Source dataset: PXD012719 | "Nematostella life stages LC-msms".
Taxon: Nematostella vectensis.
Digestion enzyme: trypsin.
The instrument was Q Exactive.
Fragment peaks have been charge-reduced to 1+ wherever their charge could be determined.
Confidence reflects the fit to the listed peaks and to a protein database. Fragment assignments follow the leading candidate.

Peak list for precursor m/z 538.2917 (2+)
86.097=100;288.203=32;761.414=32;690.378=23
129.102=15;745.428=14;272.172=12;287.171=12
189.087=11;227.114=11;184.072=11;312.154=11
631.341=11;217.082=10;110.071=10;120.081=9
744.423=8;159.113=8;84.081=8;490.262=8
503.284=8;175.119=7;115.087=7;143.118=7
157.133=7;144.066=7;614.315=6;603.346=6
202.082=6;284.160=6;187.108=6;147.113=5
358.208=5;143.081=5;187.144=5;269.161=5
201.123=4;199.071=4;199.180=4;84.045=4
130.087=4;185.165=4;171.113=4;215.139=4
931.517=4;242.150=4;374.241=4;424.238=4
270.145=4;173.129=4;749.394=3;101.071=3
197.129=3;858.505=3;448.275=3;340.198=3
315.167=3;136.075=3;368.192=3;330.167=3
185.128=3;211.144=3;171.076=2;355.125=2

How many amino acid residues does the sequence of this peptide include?
It contains 11 residues.

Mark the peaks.
mz,ion
175.119,y1
288.203,y2
490.262,y4
603.346,y5
690.378,y6
761.414,y7
931.517,y9
202.082,b3
315.167,b4
184.072,b3-H2O
368.192,b5-H2O
287.171,a4
143.118,internal GL-CO
157.133,internal LA-CO
171.113,internal GL
173.129,internal SI-CO
185.128,internal LA
201.123,internal SI
242.150,internal GLA
86.097,imm(L/I)

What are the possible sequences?
GSGLASISDIR
Confidence: confident

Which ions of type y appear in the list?
y1, y2, y4, y5, y6, y7 and y9.

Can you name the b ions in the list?
b3 and b4.